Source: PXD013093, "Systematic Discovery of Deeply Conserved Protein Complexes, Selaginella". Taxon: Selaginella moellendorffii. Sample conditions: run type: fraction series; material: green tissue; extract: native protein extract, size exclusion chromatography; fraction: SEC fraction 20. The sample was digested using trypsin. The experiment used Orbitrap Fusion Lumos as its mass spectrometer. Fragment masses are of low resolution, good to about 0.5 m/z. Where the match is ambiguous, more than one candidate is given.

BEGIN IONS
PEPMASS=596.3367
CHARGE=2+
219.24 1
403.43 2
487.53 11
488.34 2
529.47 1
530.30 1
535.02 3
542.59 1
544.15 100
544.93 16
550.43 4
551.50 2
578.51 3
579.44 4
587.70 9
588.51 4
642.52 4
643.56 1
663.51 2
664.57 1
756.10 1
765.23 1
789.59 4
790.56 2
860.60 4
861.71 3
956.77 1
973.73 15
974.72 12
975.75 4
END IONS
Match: QSIAELFALIS
Reliability: secure
PTMs: none
Precursor error: +3.5 ppm
Share of listed intensity explained: 23%
Cleavages seen: 5 of 10
Measured neutral mass: 1190.659 Da
Residues the ladder does not order: Q1-E5, I10-S11
Peaks accounted for: 219.24 [y2] | 403.43 [y4] | 550.43 [y5] | 663.51 [y6] | 529.47 [b5] | 642.52 [b6] | 789.59 [b7] | 860.60 [b8] | 973.73 [b9] | 587.70 [precursor-H2O²⁺] | 643.56 [b6 M+1] | 790.56 [b7 M+1]